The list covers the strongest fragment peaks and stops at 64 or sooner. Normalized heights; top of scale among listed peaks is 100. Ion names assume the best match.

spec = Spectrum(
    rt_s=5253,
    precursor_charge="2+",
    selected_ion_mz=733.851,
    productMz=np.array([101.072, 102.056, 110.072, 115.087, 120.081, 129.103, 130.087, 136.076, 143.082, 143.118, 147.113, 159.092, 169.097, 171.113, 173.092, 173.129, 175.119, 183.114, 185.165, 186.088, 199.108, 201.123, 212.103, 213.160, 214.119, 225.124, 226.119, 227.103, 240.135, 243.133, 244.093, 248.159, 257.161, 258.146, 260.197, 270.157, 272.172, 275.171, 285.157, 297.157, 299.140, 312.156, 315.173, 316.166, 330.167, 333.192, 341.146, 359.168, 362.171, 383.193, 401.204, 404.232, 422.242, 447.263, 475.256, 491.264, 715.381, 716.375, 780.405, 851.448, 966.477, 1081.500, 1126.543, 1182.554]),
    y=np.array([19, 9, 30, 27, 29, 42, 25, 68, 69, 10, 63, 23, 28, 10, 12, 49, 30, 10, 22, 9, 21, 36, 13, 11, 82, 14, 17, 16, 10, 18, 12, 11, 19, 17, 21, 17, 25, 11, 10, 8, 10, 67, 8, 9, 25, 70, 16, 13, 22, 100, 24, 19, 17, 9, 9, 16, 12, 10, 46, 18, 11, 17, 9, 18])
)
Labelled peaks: imm(Q) 101.072, a2 115.087, imm(F) 120.081, y1-H2O 129.103, y1-NH3 130.087, b2 143.082, y1 147.113, b3 214.119, y2-H2O 257.161, y2-NH3 258.146, y2 275.171, b4 285.157, y3-H2O 404.232, y3 422.242, y6 780.405, y7 851.448, y8 966.477, y9 1081.500, y10 1182.554
Interpretation: AAAATDDAPNFFQK (confidence 99%)
PTMs: none
Formula: C65H95N17O22
Calculated mass: 1465.6838 Da
Intensity explained: 36%
Bonds covered: 10 of 13
Measured neutral mass: 1465.687 Da
Specificity: one end was not made by the enzyme
Order not fixed by the main ion series: P9-F11

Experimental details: The study's record names Caenorhabditis elegans and Homo sapiens. The protein sample was treated with trypsin for digestion. Precursors were fragmented using HCD; instrument: Q Exactive HF.